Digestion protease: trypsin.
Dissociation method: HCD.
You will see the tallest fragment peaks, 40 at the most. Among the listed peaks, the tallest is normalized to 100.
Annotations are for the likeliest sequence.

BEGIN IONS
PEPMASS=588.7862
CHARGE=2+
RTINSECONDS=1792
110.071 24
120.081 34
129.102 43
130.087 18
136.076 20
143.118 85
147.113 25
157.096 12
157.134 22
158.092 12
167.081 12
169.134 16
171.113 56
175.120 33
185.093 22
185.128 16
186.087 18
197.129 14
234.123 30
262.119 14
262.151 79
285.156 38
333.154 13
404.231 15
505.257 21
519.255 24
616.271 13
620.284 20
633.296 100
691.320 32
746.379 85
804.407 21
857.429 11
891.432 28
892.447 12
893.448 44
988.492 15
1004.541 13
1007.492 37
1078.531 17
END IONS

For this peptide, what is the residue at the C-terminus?
Arginine, symbol R.

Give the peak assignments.
y1 at 175.120; y5 at 505.257; y6 at 620.284; y7 at 691.320; y8 at 804.407; y9 at 891.432; y10 at 988.492; y1-17 at 158.092

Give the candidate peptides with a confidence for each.
- TSPSLADAAMGR (firm, 99%)
Looks chimeric with: VANFINAADSR (2+, m/z 589.30): b2 at 171.113; y2 at 262.151; b3 at 285.156; y5 at 519.255; y6 at 633.296; y7 at 746.379; y8 at 893.448; y9 at 1007.492; y10 at 1078.531